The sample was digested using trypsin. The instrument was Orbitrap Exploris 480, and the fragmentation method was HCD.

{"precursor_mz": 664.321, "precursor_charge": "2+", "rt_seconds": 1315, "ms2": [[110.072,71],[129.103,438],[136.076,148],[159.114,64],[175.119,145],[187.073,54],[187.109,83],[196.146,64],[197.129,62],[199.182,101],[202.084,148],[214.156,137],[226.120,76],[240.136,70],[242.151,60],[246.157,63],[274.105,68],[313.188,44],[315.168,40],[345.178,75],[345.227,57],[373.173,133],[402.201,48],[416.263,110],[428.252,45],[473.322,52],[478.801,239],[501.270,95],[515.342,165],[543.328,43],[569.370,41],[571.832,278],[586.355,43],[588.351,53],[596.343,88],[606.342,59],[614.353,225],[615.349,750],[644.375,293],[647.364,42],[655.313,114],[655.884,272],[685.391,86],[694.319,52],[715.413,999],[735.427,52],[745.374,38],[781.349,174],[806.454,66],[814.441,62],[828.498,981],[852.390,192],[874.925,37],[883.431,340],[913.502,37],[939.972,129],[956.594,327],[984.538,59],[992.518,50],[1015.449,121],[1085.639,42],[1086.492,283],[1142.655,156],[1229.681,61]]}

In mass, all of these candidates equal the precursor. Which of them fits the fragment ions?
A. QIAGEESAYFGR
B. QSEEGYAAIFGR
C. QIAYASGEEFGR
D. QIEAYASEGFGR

It is C, QIAYASGEEFGR. Totals of matched b and y ions: 5 for A, 1 for B, 8 for C and 3 for D.

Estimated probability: 99%
Identified fragments:
ion	m/z
y(10)	1086.492
y(8)	852.390
y(7)	781.349
immonium Y	136.076
y(1)	175.119
a(2)	214.156
y(9)	1015.449
precursor-H2O++	655.313
b(2)	242.151
y(6)	694.319
b(3)	313.188
Another precursor seems to contribute: LLGSTRDDAAGEAFDKVAR (3+, m/z 664.68): y(2) 246.157, y(3) 345.227, y(4) 473.322, y(5) 588.351, y(7) 806.454, y(9) 992.518